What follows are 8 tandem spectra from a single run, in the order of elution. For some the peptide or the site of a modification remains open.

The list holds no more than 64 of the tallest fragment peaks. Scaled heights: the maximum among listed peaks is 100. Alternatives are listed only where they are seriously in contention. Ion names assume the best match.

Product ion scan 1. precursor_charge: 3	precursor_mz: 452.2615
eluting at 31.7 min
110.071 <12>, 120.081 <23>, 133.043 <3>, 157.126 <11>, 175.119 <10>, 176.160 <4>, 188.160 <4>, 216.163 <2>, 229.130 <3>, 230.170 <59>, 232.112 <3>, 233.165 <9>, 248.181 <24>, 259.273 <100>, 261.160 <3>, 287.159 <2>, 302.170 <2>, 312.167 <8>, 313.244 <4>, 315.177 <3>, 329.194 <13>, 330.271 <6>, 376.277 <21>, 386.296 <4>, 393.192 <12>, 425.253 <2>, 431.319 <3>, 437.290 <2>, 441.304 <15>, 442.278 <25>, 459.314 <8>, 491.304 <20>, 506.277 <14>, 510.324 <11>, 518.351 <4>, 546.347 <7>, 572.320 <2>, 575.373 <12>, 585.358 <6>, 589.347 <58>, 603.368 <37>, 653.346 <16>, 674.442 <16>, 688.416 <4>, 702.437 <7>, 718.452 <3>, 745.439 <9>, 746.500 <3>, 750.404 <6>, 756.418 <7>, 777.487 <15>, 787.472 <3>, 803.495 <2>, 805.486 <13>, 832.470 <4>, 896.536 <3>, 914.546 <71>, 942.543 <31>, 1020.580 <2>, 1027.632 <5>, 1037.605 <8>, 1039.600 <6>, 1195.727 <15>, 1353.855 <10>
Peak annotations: 175.12 [y1] | 393.19 [y3] | 506.28 [y4] | 653.35 [y5] | 459.31 [b2] | 546.35 [b3] | 603.37 [b4] | 702.44 [b5] | 425.25 [b6^2] | 229.13 [y2-NH3] | 329.19 [y3-CH4SO] | 442.28 [y4-CH4SO] | 589.35 [y5-CH4SO] | 688.42 [y6-CH4SO] | 745.44 [y7-CH4SO] | 832.47 [y8-CH4SO] | 441.30 [b2-H2O] | 585.36 [b4-H2O] | 330.27 [a1] | 431.32 [a2] | 518.35 [a3] | 575.37 [a4] | 674.44 [a5] | 120.08 [Imm-F] | 230.17 [intact tag]
Best hit: K(+229.16)TSGVFIM(+15.99)AR 0.95
Precursor mass error: -1.1 ppm
Intensity explained: 45%
Species: Bacillus subtilis

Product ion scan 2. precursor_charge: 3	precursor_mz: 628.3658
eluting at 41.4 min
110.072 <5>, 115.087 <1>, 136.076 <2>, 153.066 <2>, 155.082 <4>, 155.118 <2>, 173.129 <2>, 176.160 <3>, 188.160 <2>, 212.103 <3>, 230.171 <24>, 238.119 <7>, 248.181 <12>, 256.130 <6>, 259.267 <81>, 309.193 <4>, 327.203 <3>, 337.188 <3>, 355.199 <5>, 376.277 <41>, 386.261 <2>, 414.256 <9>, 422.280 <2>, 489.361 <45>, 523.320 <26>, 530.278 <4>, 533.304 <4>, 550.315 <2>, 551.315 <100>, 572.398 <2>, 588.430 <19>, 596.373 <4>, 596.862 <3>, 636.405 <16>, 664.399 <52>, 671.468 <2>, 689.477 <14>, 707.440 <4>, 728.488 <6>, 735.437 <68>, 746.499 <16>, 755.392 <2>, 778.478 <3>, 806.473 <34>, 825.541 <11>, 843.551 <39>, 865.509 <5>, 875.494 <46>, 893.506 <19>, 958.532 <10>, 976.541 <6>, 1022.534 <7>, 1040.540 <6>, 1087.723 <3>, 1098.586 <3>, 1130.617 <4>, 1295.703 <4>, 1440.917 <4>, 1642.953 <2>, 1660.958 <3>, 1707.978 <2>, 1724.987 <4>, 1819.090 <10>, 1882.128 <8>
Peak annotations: 376.28 [y1] | 489.36 [y2] | 588.43 [y3] | 689.48 [y4] | 746.50 [y5] | 843.55 [y6] | 422.28 [y6^2] | 414.26 [b2] | 551.32 [b3] | 664.40 [b4] | 735.44 [b5] | 806.47 [b6] | 893.51 [b7] | 1040.54 [b8] | 671.47 [y4-H2O] | 728.49 [y5-H2O] | 825.54 [y6-H2O] | 533.30 [b3-H2O] | 875.49 [b7-H2O] | 976.54 [b8-CH4SO] | 1022.53 [b8-H2O] | 1130.62 [b10-CH4SO] | 386.26 [a2] | 523.32 [a3] | 636.41 [a4] | 707.44 [a5] | 778.48 [a6] | 865.51 [a7] | 155.08 [int. PG] | 238.12 [int. PGT-H2O] | 256.13 [int. PGT] | 355.20 [int. PGTV] | 110.07 [Imm-H] | 230.17 [intact tag]
Best hit: (+229.16)-PSHIAASM(+15.99)PGTVIK(+229.16) 0.99
Precursor mass error: +0.2 ppm
Intensity explained: 78%
Species: Bacillus subtilis

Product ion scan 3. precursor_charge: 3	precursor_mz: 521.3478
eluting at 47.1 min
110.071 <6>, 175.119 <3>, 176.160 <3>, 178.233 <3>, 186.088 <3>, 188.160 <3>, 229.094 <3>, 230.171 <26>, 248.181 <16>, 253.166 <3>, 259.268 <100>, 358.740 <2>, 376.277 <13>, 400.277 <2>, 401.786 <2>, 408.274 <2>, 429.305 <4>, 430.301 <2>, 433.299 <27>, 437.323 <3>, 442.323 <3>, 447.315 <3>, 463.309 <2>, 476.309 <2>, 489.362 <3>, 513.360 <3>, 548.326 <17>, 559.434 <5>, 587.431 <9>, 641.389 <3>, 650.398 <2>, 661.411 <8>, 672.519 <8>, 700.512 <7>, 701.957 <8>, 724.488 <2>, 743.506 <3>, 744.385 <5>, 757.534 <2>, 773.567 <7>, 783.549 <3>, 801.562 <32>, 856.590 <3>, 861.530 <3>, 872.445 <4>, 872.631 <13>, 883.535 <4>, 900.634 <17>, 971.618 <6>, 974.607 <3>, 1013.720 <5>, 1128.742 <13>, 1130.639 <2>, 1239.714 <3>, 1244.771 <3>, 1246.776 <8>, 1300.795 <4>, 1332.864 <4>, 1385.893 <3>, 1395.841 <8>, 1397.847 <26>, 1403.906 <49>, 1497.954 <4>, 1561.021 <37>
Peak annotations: 376.28 [y1] | 433.30 [y2] | 548.33 [y3] | 661.41 [y4] | 861.53 [y6] | 974.61 [y7] | 587.43 [b1] | 700.51 [b2] | 801.56 [b3] | 900.63 [b4] | 1013.72 [b5] | 1128.74 [b6] | 783.55 [b3-H2O] | 559.43 [a1] | 672.52 [a2] | 773.57 [a3] | 872.63 [a4] | 230.17 [intact tag]
Best hit: (+229.16)-K(+229.16)ITVIDGK(+229.16) at M+1 0.99
Intensity explained: 37%
Species: Bacillus subtilis

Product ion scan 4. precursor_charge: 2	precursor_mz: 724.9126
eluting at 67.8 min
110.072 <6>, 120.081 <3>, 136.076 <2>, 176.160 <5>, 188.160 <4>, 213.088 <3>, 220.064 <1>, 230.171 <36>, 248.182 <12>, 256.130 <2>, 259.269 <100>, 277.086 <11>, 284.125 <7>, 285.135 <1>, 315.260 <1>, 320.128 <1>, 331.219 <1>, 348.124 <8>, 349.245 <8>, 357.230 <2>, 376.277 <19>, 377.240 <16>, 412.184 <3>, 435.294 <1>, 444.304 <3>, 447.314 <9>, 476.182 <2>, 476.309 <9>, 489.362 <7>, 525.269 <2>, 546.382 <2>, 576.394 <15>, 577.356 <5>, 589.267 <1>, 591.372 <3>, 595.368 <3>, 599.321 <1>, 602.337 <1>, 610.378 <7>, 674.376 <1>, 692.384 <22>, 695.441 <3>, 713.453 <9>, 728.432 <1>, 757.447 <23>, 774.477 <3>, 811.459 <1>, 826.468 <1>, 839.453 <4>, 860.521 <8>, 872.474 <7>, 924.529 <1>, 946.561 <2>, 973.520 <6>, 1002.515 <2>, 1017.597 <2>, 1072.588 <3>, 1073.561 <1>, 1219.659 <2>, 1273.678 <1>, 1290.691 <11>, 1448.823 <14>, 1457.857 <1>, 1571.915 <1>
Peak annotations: 376.28 [y1] | 447.31 [y2] | 610.38 [y3] | 757.45 [y4] | 872.47 [y5] | 973.52 [y6] | 1072.59 [y7] | 377.24 [b1] | 476.31 [b2] | 577.36 [b3] | 692.38 [b4] | 839.45 [b5] | 1002.52 [b6] | 1073.56 [b7] | 674.38 [b4-H2O] | 349.25 [a1] | 811.46 [a5] | 1448.82 [precursor] | 120.08 [Imm-F] | 136.08 [Imm-Y] | 230.17 [intact tag]
Best hit: (+229.16)-FVTN(+0.98)FYAK(+229.16) 0.99
Precursor mass error: -0.7 ppm
Intensity explained: 43%
Species: Bacillus subtilis

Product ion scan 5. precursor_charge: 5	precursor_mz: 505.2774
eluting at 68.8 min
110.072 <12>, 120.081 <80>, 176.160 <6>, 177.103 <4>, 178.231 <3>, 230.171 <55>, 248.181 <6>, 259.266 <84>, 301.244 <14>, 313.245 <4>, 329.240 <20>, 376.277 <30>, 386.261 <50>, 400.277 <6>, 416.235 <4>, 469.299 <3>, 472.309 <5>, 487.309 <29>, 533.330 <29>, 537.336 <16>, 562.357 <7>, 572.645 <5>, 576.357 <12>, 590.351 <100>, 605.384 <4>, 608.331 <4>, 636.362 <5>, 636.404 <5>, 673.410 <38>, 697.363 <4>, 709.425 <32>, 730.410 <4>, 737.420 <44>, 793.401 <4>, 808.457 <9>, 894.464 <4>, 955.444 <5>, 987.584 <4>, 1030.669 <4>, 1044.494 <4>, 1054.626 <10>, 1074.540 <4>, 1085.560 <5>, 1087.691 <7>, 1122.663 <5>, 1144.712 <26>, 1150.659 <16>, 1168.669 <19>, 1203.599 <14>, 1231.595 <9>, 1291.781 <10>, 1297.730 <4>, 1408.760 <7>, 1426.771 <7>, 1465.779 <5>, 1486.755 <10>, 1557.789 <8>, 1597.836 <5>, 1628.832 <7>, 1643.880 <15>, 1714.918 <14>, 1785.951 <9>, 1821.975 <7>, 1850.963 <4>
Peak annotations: 376.28 [y1] | 576.36 [y3] | 673.41 [y4] | 1030.67 [y5] | 1087.69 [y6] | 1144.71 [y7] | 1291.78 [y8] | 1643.88 [y12] | 1714.92 [y13] | 1785.95 [y14] | 329.24 [b1] | 386.26 [b2] | 533.33 [b3] | 590.35 [b4] | 737.42 [b5] | 808.46 [b6] | 1231.60 [b11] | 487.31 [y2-H2O] | 301.24 [a1] | 562.36 [a4] | 709.43 [a5] | 1203.60 [a11] | 472.31 [int. GGK(+229.16)] | 120.08 [Imm-F] | 230.17 [intact tag]
Best hit: (+229.16)-VGFGFAAGGSEFGGK(+229.16)PAEK(+229.16) + a sodium ion in place of a proton (+21.982 Da) (site open) 0.90
Species: Bacillus subtilis

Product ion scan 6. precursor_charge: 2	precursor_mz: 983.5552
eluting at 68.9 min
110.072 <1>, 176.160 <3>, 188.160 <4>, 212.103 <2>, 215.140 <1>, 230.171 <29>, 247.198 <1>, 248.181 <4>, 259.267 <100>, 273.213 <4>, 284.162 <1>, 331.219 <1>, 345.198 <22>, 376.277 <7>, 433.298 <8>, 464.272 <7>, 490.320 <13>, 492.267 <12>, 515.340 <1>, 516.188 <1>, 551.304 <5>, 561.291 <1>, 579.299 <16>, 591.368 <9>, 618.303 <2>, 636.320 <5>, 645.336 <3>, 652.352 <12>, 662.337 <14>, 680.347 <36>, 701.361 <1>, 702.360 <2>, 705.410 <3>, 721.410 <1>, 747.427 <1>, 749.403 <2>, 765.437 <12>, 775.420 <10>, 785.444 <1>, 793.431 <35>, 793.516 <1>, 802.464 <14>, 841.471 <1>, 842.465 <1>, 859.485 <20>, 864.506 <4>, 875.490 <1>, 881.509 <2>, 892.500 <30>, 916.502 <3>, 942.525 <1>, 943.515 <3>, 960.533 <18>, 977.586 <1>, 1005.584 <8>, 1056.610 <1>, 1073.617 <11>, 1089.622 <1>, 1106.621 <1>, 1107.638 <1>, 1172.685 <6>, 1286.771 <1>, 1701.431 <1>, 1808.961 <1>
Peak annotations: 376.28 [y1] | 433.30 [y2] | 490.32 [y3] | 591.37 [y4] | 705.41 [y5] | 802.46 [y6] | 859.49 [y7] | 960.53 [y8] | 1073.62 [y9] | 1172.69 [y10] | 345.20 [b1] | 492.27 [b2] | 579.30 [b3] | 680.35 [b4] | 793.43 [b5] | 892.50 [b6] | 1005.58 [b7] | 785.44 [y6-NH3] | 841.47 [y7-H2O] | 842.47 [y7-NH3] | 942.53 [y8-H2O] | 943.52 [y8-NH3] | 561.29 [b3-H2O] | 662.34 [b4-H2O] | 775.42 [b5-H2O] | 464.27 [a2] | 551.30 [a3] | 652.35 [a4] | 765.44 [a5] | 864.51 [a6] | 977.59 [a7] | 212.10 [int. PN] | 215.14 [int. TI] | 230.17 [intact tag]
Best hit: (+229.16)-DFSTIVITGPNTGGK(+229.16) at M+1 0.99
Intensity explained: 70%
Species: Bacillus subtilis

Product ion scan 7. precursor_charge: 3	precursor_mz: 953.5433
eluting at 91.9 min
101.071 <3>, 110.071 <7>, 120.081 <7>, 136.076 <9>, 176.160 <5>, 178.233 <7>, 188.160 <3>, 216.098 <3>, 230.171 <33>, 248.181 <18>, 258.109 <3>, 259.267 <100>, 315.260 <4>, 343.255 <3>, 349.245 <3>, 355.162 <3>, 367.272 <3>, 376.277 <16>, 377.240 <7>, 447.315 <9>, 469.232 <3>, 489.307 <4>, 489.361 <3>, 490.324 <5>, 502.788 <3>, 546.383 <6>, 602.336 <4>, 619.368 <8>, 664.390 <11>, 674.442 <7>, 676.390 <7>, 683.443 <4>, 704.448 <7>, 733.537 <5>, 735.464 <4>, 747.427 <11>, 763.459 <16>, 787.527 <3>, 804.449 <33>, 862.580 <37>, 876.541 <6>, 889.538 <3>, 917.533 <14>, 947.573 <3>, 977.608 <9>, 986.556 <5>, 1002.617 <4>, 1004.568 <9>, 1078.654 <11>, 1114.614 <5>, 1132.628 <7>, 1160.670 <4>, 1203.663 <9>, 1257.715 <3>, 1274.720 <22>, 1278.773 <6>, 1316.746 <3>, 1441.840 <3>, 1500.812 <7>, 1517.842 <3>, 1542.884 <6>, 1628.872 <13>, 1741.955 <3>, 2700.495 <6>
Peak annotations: 376.28 [y1] | 733.54 [y2] | 367.27 [y2^2] | 862.58 [y3] | 977.61 [y4] | 489.31 [y4^2] | 1078.65 [y5] | 1278.77 [y7] | 1441.84 [y8] | 1542.88 [y9] | 377.24 [b1] | 490.32 [b2] | 619.37 [b3] | 676.39 [b4] | 747.43 [b5] | 804.45 [b6] | 917.53 [b7] | 1004.57 [b8] | 1132.63 [b9] | 1203.66 [b10] | 1316.75 [b11] | 986.56 [b8-H2O] | 1114.61 [b9-H2O] | 349.25 [a1] | 889.54 [a7] | 216.10 [int. SQ] | 258.11 [int. EGA] | 602.34 [int. N(+0.98)EK(+229.16)] | 101.07 [Imm-Q] | 120.08 [Imm-F] | 136.08 [Imm-Y] | 230.17 [intact tag]
Best hit: (+229.16)-FLEGAGLSQAITYSLTN(+0.98)EK(+229.16)K(+229.16) 0.99
Precursor mass error: +1.2 ppm
Intensity explained: 50%
Species: Bacillus subtilis

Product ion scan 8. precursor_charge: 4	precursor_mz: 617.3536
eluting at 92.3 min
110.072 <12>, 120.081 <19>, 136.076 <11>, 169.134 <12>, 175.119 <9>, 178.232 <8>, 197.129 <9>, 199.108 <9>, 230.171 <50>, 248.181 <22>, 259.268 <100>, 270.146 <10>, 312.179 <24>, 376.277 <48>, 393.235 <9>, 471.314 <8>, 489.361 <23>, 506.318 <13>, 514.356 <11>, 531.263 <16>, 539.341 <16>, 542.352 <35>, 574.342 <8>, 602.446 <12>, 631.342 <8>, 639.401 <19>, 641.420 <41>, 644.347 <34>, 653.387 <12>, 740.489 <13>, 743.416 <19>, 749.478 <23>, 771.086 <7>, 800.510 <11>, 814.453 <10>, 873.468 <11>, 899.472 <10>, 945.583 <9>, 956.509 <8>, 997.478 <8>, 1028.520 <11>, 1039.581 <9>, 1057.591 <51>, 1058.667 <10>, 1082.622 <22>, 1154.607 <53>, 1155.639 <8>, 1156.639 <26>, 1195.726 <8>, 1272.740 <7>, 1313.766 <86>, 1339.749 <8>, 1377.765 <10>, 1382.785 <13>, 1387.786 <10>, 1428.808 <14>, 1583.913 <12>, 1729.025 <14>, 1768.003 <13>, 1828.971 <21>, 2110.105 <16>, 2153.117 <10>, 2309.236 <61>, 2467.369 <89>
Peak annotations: 376.28 [y1] | 1313.77 [y9] | 1583.91 [y11] | 393.24 [b1] | 506.32 [b2] | 653.39 [b3] | 1039.58 [b6] | 120.08 [Imm-F] | 136.08 [Imm-Y] | 230.17 [intact tag]
Best hit: (+229.16)-YIFTERNGIYIIDLQK(+229.16) + a sodium ion in place of a proton (+21.982 Da) (site open) 0.20; else (+229.16)-GTGWIEILGAGM(+15.99)VHPNVLK(+229.16) 0.10
Different peptides fit this precursor.

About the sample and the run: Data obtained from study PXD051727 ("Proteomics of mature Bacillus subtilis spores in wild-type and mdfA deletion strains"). Sample organism: Bacillus subtilis PY79. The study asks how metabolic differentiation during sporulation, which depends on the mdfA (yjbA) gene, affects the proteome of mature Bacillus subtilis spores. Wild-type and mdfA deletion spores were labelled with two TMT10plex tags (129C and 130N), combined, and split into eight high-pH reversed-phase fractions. Sample details: strain: PY79; material: mature spores; extract: high pH reversed-phase peptide fraction; fraction: 6. The proteins underwent trypsin digestion. The mass spectrometer was Orbitrap Fusion.